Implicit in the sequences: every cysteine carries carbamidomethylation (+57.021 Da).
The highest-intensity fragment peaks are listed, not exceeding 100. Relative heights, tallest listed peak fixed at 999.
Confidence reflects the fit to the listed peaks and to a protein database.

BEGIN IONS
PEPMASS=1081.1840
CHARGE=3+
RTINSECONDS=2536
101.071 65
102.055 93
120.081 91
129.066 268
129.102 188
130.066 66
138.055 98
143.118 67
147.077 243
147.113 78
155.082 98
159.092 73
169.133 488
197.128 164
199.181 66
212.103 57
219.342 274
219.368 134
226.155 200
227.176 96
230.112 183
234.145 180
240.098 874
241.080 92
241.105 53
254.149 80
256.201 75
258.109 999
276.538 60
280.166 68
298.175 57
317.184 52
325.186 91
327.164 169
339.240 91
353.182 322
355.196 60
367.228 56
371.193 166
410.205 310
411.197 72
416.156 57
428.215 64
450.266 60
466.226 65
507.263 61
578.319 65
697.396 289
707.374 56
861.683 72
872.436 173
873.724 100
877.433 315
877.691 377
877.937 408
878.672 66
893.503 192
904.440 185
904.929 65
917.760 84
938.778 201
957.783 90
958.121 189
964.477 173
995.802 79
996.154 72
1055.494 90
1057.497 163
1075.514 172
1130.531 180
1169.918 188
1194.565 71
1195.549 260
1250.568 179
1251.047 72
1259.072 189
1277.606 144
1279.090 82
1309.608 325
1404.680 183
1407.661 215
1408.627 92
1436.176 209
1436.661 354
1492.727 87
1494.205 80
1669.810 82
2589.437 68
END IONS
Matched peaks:
b2 258.109
b2-H2O 240.098
internal PV-CO 169.133
y21 2+ 1309.608
b3-H2O 353.182
b4-H2O 410.205
y23 2+ 1407.661
y24 2+ 1436.176
y20 2+ 1259.072
y24 3+ isotope 958.121
y1-H2O 129.102
y15 2+ 904.440
a2 230.112
y2 234.145
y18 2+ 1130.531
y20-NH3 2+ 1250.568
y8 964.477
parent-NH3 3+ 1075.514
b3 371.193
internal PV 197.128
y21-CH4SO 2+ 1277.606
internal GP 155.082
a1 102.055
b2-NH3 241.080
immonium F 120.081
y24 3+ 957.783
y25 2+ 1492.727
internal GPV 254.149
y1 147.113
immonium W 159.092
y10 1194.565
internal PVT-H2O 280.166
immonium Q 101.071
b4 428.215
b5-H2O 507.263
internal GPVT 355.196
internal PVT 298.175
b7-H2O 707.374
y3-CH4SO 317.184
Proposed peptide: EQLGPVTQEFW(kyn)DNLEKETEGLRQEM(ox)SK
Confidence in the match: 0.40
Other contenders: anything else (confidence 0.60)

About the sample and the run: This one is from Homo sapiens. Conditions of this sample: material: HDL from plasma; clinical group: healthy control (potential kidney donor). Cleavage enzyme: trypsin. The peptides were measured on Q Exactive.